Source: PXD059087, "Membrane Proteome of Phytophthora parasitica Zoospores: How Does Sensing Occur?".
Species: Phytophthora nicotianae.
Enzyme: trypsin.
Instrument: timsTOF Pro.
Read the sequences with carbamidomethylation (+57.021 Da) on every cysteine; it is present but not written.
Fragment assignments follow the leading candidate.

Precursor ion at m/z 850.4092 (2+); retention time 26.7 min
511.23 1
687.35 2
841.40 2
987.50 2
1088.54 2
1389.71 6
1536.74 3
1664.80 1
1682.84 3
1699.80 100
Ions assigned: 841.40 [prec-H2O(2+)], 987.50 [y7], 1088.54 [y8], 1536.74 [y12], 1699.80 [prec]
Sequence: YFEATTHYLTYYK
Certainty: 0.90
Alternative assignments: none
Modified residues: none
Elemental formula: C83H110N16O23
Calculated mass: 1698.7930 Da
Error: +6.4 ppm
Matched intensity: 89%
Precursor neutral mass: 1698.804 Da
Stretches of unproven order: F2-T5, H7-K13